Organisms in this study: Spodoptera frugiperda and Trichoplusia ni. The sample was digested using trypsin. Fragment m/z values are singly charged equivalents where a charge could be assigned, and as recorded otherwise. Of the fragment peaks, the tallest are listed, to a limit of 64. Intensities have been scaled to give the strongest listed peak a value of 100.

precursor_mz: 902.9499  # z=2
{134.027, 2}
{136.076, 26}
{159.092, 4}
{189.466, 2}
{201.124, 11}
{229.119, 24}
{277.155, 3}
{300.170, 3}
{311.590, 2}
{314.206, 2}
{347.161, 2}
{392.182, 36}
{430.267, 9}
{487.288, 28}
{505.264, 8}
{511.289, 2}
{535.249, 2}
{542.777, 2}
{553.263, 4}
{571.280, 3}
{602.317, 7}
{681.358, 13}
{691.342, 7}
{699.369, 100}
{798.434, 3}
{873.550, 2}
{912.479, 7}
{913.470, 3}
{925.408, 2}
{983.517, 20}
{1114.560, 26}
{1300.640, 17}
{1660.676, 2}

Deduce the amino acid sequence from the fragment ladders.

Precursor m/z 902.9499 at 2+ works out to 1803.885 Da neutral mass.

The y ladder begins at 19.018 (water plus a proton) and is read from the C-terminus:
y? 430.267: +411.249 = a stretch of undetermined residues
y? 487.288: +57.021 = G
y? 602.317: +115.029 = maybe D
y? 699.369: +97.052 = P
y? 798.434: +99.065 = V
y? 912.479: +114.045 = N
y? 983.517: +71.038 = A
y? 1114.560: +131.043 = M
y? 1300.640: +186.080 = W
Last y ion to whole peptide (MH+): 504.25 = a stretch of undetermined residues

For the b series, read from the N-terminus and start from a proton (1.007):
b2 229.119: +228.112 = a gap that may be D + L/I, or E + V, or M + P (this step gives no order)
b3 392.182: +163.063 = Y
b4 505.264: +113.082 = L/I
b5 691.342: +186.078 = W

The steps fix [gap 228.112]YLWMANVP[gap 115.029]G[gap 411.249], where a mass stands for residues that they leave open. Each L may be isoleucine.

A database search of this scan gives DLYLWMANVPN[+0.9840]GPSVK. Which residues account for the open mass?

228.112 Da is DL, whose residues add up to 228.111.
115.029 Da is N[+0.9840], whose residues add up to 115.027.
411.249 Da is PSVK, whose residues add up to 411.248.
Whole peptide: calculated 1803.887 Da, measured 1803.885.

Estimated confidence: 99%
Assigned peaks:
m/z 136.076: imm(Y)
m/z 159.092: imm(W)
m/z 201.124: a2
m/z 229.119: b2
m/z 277.155: internal LY
m/z 300.170: internal LW
m/z 392.182: b3
m/z 430.267: y4
m/z 487.288: y5
m/z 505.264: b4
m/z 553.263: internal PN[+0.9840]GPSV
m/z 602.317: y6
m/z 681.358: y7-H2O
m/z 691.342: b5
m/z 699.369: y7
m/z 798.434: y8
m/z 912.479: y9
m/z 983.517: y10
m/z 1114.560: y11
m/z 1300.640: y12